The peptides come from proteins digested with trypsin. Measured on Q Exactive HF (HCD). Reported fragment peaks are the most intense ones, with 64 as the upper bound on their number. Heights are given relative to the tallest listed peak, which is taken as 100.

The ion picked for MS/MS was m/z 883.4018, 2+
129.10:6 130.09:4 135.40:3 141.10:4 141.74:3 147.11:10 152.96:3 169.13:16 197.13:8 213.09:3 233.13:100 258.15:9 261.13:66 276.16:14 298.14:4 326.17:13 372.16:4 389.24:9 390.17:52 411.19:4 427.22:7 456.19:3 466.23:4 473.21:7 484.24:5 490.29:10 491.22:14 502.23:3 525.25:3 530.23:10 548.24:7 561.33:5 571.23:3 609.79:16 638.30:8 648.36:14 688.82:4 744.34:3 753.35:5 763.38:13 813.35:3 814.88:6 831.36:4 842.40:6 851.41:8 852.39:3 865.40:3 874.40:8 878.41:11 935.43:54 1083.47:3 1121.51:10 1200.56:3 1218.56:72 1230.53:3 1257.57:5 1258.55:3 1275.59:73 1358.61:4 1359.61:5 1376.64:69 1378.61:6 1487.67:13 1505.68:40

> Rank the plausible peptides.
- M[Oxidation]IETGPWGDDSATIEK | almost certain

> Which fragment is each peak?
129.10,y(1)-H2O
130.09,y(1)-NH3
147.11,y(1)
197.13,b(2)-CH4SO
233.13,a(2)
258.15,y(2)-H2O
261.13,b(2)
276.16,y(2)
326.17,b(3)-CH4SO
372.16,b(3)-H2O
389.24,y(3)
390.17,b(3)
427.22,b(4)-CH4SO
456.19,internal PWGD
473.21,b(4)-H2O
484.24,b(5)-CH4SO
490.29,y(4)
491.22,b(4)
530.23,b(5)-H2O
548.24,b(5)
561.33,y(5)
609.79,y(11)^2+
638.30,y(12)^2+
648.36,y(6)
688.82,y(13)^2+
744.34,y(14)-H2O^2+
753.35,y(14)^2+
763.38,y(7)
813.35,b(7)-H2O
831.36,b(7)
851.41,prec-CH4SO^2+
874.40,prec-H2O^2+
878.41,y(8)
935.43,y(9)
1121.51,y(10)
1200.56,y(11)-H2O
1218.56,y(11)
1257.57,y(12)-H2O
1275.59,y(12)
1359.61,y(13)-NH3
1376.64,y(13)
1487.67,y(14)-H2O
1505.68,y(14)

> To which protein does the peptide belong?
Desmoplakin-like (F2P81_000545, A0A6A4TXT8), residues 276 to 291; it is shared, with other genes numbering 1.

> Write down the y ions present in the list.
y1, y2, y3, y4, y5, y6, y7, y8, y9, y10, y11, y12, y13 and y14.

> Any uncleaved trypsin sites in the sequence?
Count: 0.

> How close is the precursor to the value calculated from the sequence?
With a calculated m/z of 883.4011, the error comes to +0.8 ppm.